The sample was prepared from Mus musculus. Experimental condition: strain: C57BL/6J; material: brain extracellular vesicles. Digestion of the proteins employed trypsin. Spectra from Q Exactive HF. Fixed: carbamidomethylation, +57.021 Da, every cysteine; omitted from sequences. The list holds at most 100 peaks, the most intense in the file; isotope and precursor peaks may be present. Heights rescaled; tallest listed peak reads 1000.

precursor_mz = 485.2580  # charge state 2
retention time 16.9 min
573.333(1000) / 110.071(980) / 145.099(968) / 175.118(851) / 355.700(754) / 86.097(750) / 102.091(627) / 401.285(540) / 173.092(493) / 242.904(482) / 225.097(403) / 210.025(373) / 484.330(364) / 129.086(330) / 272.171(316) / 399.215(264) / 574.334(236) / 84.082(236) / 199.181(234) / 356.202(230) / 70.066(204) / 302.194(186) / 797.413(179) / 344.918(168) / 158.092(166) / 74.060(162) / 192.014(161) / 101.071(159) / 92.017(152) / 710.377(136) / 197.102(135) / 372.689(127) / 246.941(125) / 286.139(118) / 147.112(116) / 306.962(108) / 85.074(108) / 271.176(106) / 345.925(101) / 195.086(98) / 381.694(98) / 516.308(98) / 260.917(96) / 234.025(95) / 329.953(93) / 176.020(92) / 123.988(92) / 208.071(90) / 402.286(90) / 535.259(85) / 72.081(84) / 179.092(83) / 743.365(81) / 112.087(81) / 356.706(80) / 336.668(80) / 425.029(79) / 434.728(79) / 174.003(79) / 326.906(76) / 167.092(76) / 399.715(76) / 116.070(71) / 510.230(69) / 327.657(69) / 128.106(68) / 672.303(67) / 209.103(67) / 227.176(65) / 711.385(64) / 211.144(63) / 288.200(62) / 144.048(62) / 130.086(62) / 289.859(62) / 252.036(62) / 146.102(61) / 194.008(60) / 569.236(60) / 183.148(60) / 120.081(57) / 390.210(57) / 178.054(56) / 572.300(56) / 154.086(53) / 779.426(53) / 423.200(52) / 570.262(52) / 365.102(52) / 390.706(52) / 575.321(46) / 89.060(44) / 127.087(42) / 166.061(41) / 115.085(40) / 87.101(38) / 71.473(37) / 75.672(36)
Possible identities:
1. TASHGDLIR | confident, 99%
Modified residues: none | Elemental formula: C40H68N14O14 | Theoretical neutral mass: 968.5039 Da | Error: -2.6 ppm | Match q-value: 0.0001 | Observed mass: 968.501 Da | Residues whose order the peaks leave open: none
Identified fragments:
* 74.060 = a1
* 86.097 = immonium L/I
* 87.101 = immonium L/I iso1
* 110.071 = immonium H
* 112.087 = immonium R-NH3
* 145.099 = a2
* 146.102 = a2 iso1
* 158.092 = y1-NH3
* 167.092 = int HG-CO
* 173.092 = b2
* 175.118 = y1
* 195.086 = int HG
* 197.102 = int SH-CO
* 199.181 = int LI-CO
* 225.097 = int SH
* 227.176 = int LI
* 271.176 = y2-NH3
* 286.139 = int GDL
* 288.200 = y2
* 355.700 = y6++
* 356.202 = y6++ iso1
* 356.706 = y6++ iso2
* 390.210 = y7-H2O++
* 390.706 = y7-NH3++
* 399.215 = y7++
* 399.715 = y7++ iso1
* 401.285 = y3
* 402.286 = y3 iso1
* 423.200 = int HGDL
* 434.728 = y8++
* 516.308 = y4
* 569.236 = b6
* 573.333 = y5
* 574.334 = y5 iso1
* 797.413 = y7